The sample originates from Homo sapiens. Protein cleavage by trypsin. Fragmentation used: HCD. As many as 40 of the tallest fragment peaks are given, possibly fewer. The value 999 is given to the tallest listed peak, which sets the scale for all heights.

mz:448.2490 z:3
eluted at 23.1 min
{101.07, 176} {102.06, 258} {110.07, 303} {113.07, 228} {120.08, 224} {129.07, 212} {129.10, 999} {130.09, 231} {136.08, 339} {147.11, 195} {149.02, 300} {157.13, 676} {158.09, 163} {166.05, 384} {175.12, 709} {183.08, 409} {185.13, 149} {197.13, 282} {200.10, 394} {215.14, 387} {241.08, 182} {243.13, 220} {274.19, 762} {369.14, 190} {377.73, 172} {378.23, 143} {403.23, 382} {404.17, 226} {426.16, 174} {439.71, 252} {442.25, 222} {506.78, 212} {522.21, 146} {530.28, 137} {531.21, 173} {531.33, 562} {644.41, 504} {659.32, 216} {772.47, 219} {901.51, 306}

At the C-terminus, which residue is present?
That is arginine (R).

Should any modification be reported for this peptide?
No, there is none to report.

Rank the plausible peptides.
AQLEEQLKEVR - confident

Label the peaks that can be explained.
274.19 -> y2+ | 175.12 -> y1+ | 531.33 -> y4+ | 644.41 -> y5+ | 183.08 -> b2-NH3+ | 200.10 -> b2+ | 215.14 -> internal-LE-CO | 403.23 -> y3+ | 901.51 -> y7+ | 102.06 -> imm(E) | 442.25 -> precursor-H2O+++ | 243.13 -> internal-LE | 772.47 -> y6+ | 506.78 -> y8-H2O++ | 101.07 -> imm(Q) | 377.73 -> y6-H2O++ | 158.09 -> y1-NH3+ | 378.23 -> y6-NH3++

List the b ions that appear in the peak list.
b2.

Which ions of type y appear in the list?
y1, y2, y3, y4, y5, y6 and y7.

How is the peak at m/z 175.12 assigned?
The signal at m/z 175.12 corresponds to y1+, namely the last residue (R), charge 1+.